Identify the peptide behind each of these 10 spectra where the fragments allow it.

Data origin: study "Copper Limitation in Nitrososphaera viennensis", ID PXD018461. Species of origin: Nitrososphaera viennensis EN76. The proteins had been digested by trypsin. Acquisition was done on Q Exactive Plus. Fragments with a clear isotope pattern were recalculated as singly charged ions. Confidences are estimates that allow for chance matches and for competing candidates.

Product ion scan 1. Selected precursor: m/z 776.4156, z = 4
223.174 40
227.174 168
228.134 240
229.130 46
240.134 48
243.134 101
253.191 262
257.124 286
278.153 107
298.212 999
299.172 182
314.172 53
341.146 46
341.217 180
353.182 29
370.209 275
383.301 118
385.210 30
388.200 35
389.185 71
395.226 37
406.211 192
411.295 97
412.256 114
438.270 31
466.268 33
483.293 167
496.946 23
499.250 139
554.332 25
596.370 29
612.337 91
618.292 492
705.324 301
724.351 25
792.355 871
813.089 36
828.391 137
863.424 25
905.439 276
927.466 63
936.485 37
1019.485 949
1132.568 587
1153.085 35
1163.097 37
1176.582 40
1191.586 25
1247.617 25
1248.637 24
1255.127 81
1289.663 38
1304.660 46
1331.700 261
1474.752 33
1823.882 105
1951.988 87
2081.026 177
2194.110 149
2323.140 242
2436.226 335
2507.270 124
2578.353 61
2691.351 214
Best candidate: IALINAALEIEKTEFDAKINISSPDQMK
Estimated confidence: 0.99
Modifications: none
Formula: C137H228N34O45S
Share of listed intensity explained: 82%
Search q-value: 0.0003
From protein: Archaeal thermosome (thsA, A0A060HVX6)
Residues the ladder does not order: I1-L3, T13-D16, A17-K18, P24-D25, M27-K28
Ions assigned: 227.174 -> internal LI; 228.134 -> internal IN; 243.134 -> internal LE; 257.124 -> internal NAA; 278.153 -> y2; 298.212 -> b3; 299.172 -> internal INA; 314.172 -> internal ALE; 341.146 -> internal PDQ; 341.217 -> internal LIN; 370.209 -> internal INAA; 383.301 -> a4; 385.210 -> internal AALE; 388.200 -> y3-H2O; 389.185 -> y3-NH3; 406.211 -> y3; 411.295 -> b4; 412.256 -> internal ALIN; 596.370 -> b6; 618.292 -> y5; 705.324 -> y6; 792.355 -> y7; 905.439 -> y8; 1019.485 -> y9; 1132.568 -> y10; 1153.085 -> y20-H2O++; 1289.663 -> y23++; 1331.700 -> y12; 1823.882 -> y16; 1951.988 -> y17; 2081.026 -> y18; 2194.110 -> y19; 2323.140 -> y20; 2436.226 -> y21; 2507.270 -> y22

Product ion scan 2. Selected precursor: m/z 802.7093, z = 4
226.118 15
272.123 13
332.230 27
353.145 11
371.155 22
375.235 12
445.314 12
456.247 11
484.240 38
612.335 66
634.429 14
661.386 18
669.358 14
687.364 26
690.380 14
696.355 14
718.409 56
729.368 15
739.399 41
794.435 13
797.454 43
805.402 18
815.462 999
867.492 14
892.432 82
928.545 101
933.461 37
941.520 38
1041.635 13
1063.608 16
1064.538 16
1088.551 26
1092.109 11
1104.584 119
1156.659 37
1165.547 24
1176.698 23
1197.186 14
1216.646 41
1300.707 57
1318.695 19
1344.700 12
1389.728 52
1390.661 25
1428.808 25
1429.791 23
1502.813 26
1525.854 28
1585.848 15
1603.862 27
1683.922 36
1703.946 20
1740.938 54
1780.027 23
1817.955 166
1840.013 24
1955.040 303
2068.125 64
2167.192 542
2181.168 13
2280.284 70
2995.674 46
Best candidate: VIPNDRVFYPVKPIVGTGVDILPGSELKGK
Estimated confidence: 0.90
Modifications: none
Formula: C149H243N37O41
Share of listed intensity explained: 65%
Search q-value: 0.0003
From protein: Glucose/ribitol dehydrogenase family protein (sdr-1, A0A060HH82)
Residues the ladder does not order: V1-I2, P3-F8, P10-V11, I14-V19, S25-E26, K28-K30
Ions assigned: 272.123 -> internal GVD; 332.230 -> y3; 371.155 -> internal PGSE; 445.314 -> y4; 484.240 -> internal PGSEL; 612.335 -> internal PGSELK; 634.429 -> internal PVKPIV; 661.386 -> y6; 718.409 -> y7; 729.368 -> internal PNDRVF; 797.454 -> y8-H2O; 815.462 -> y8; 928.545 -> y9; 941.520 -> b8; 1041.635 -> y10; 1104.584 -> b9; 1156.659 -> y11; 1197.186 -> b22++; 1300.707 -> b11; 1428.808 -> b12; 1429.791 -> b27-H2O++; 1525.854 -> b13; 1780.027 -> y18; 2167.192 -> b20; 2280.284 -> b21; 2995.674 -> y28

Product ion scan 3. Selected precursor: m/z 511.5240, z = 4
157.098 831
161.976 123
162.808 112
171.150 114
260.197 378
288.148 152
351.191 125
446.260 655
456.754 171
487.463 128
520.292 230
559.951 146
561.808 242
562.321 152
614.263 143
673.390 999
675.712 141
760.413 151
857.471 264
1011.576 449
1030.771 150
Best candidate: MRPNDKVVVM[Oxidation]PSGAVGEIK
Estimated confidence: 0.90
Modifications: oxidation on M10
Formula: C87H151N25O27S2
Share of listed intensity explained: 65%
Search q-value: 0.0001
From protein: Elongation factor 1-alpha (ef1a, A0A060HQ54)
Residues the ladder does not order: M1-R2, P3-D5, K6-V9, G13-V15, G16-E17, I18-K19
Ions assigned: 157.098 -> internal VG; 260.197 -> y2; 288.148 -> b2; 446.260 -> y4; 520.292 -> b9++; 614.263 -> b5; 673.390 -> y7; 760.413 -> y8; 857.471 -> y9

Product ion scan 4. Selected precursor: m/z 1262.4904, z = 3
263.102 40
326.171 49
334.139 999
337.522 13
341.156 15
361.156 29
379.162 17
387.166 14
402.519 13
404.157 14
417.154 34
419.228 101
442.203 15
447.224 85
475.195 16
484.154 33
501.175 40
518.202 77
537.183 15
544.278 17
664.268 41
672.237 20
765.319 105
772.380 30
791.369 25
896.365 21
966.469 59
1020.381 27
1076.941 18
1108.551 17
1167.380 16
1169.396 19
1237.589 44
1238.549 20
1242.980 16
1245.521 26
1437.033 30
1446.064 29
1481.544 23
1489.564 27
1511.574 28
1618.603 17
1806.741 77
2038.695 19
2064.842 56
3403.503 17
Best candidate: AFDLPLDGHAAESHDDDEESSMDM[Oxidation]SGNMTGNNMTQ
Estimated confidence: 0.65
Also possible: AFDLPLDGHAAESHDDDEESSM[Oxidation]DMSGNMTGNNMTQ, 0.20
The doubt is over which residue is modified.
From protein: Uncharacterized protein (NVIE_014250, A0A060HK41)
Ions assigned (best match): 263.102 -> internal FD; 326.171 -> internal DLP; 334.139 -> b3; 361.156 -> y3-H2O; 379.162 -> y3; 404.157 -> internal GNMT; 417.154 -> internal GNNM; 419.228 -> a4; 447.224 -> b4; 475.195 -> y4-H2O; 544.278 -> b5; 664.268 -> y6; 765.319 -> y7; 772.380 -> b7; 896.365 -> y8; 966.469 -> b9; 1108.551 -> b11; 1237.589 -> b12; 1242.980 -> b23++; 1437.033 -> b27-NH3++; 1806.741 -> b17; 2064.842 -> b19

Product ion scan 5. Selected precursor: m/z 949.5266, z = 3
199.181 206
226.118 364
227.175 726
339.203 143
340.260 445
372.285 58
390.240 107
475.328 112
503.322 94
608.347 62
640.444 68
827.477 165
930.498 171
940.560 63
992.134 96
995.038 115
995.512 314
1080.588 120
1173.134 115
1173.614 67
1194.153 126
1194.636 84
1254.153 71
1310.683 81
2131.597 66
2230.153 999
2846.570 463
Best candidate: LLLYLNKELASAGYIQGDRVHFLGR
Estimated confidence: 0.60
Ions assigned: 199.181 -> a2; 227.175 -> b2; 340.260 -> b3; 390.240 -> internal LLY; 475.328 -> a4; 503.322 -> b4; 930.498 -> y17++; 1254.153 -> y22++; 2846.570 -> p

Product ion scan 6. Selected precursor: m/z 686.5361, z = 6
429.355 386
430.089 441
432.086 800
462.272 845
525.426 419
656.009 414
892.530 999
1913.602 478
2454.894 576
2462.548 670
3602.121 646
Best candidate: ESVYIRPLTFVGMHGIDLNVTKDSPTHTIIVAFPFAK
Estimated confidence: 0.60
Ions assigned: 462.272 -> y4; 892.530 -> y8

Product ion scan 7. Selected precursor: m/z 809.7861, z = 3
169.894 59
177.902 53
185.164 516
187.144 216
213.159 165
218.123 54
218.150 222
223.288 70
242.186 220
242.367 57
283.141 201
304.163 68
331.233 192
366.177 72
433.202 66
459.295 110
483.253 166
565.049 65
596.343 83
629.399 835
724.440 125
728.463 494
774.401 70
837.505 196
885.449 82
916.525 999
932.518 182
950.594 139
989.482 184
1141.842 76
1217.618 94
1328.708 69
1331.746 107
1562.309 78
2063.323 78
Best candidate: IKPGQTVLIM[Oxidation]GGGSGVGMVGIQIAK
Estimated confidence: 0.75
Also possible: IKPGQTVLIMGGGSGVGM[Oxidation]VGIQIAK, 0.15
The doubt is over which residue is modified.
From protein: Putative NAD-dependent alcohol dehydrogenase (adh4, A0A060HUC6)
Ions assigned (best match): 185.164 -> internal VL-CO; 213.159 -> internal VL; 218.150 -> y2; 242.186 -> b2; 283.141 -> internal PGQ; 331.233 -> y3; 459.295 -> y4; 483.253 -> internal PGQTV; 596.343 -> internal PGQTVL; 629.399 -> y6; 724.440 -> b7; 728.463 -> y7; 837.505 -> b8; 916.525 -> y9; 950.594 -> b9

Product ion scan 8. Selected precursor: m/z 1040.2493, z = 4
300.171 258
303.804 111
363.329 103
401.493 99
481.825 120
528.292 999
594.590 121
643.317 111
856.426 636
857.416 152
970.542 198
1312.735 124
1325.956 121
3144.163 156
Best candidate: IWPGDLNSEIGQALLNC[Carbamidomethyl]DEKGPAMMM[Oxidation]VTTINVDPQAGR
Estimated confidence: 0.25
Also possible: IWPGDLNSEIGQALLNC[Carbamidomethyl]DEKGPAMM[Oxidation]MVTTINVDPQAGR, 0.15; IWPGDLNSEIGQALLNC[Carbamidomethyl]DEKGPAM[Oxidation]MMVTTINVDPQAGR, 0.15
The doubt is over which residue is modified.
Ions assigned (best match): 300.171 -> b2; 528.292 -> y5; 643.317 -> y6; 856.426 -> y8

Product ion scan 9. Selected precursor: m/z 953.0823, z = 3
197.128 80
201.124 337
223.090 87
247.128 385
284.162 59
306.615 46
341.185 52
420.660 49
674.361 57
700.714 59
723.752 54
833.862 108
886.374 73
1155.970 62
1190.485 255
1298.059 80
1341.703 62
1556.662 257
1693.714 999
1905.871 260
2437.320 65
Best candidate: FDSAGRHDYYC[Carbamidomethyl]ALHPWM[Oxidation]EGSLTVE
Estimated confidence: 0.60
Ions assigned: 201.124 -> internal SL; 247.128 -> y2; 886.374 -> b8; 1190.485 -> b20-NH3++; 1298.059 -> y22++; 1556.662 -> b13; 1693.714 -> b14

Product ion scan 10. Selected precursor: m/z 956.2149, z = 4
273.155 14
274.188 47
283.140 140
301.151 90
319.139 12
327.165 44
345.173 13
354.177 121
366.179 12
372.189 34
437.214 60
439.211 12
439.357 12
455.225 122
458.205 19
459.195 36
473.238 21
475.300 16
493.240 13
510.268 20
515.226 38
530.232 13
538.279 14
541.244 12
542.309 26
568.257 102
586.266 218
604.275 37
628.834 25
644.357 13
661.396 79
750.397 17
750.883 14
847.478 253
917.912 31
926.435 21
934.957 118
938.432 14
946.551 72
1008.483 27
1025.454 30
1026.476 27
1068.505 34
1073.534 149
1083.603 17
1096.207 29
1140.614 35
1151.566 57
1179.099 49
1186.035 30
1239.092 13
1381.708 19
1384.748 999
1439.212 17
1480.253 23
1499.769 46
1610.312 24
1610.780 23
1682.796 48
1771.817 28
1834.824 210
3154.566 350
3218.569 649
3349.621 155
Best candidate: AGATATMPVM[Oxidation]DAFWGDRMGQLVDPFGHVWSVATRK
Estimated confidence: 0.50
Also possible: AGATATMPVMDAFWGDRM[Oxidation]GQLVDPFGHVWSVATRK, 0.40
The doubt is over which residue is modified.
From protein: Putative glyoxalase/bleomycin resistance protein/dioxygenase (NVIE_025150, A0A060HJQ9)
Ions assigned (best match): 273.155 -> a4; 283.140 -> b4-H2O; 301.151 -> b4; 345.173 -> internal RMG; 354.177 -> b5-H2O; 372.189 -> b5; 439.211 -> internal PFGH; 455.225 -> b6-H2O; 459.195 -> internal PVM[Oxidation]D; 473.238 -> b6; 475.300 -> y4; 530.232 -> internal PVM[Oxidation]DA; 538.279 -> internal PFGHV; 542.309 -> y9++; 586.266 -> b7-H2O; 604.275 -> b7; 644.357 -> y11++; 661.396 -> y6; 750.397 -> y13++; 847.478 -> y7; 946.551 -> y8; 1073.534 -> y28+++; 1083.603 -> y9; 1140.614 -> y10; 1384.748 -> y12; 1499.769 -> y13; 3154.566 -> y28-CH4SO; 3218.569 -> y28; 3349.621 -> y29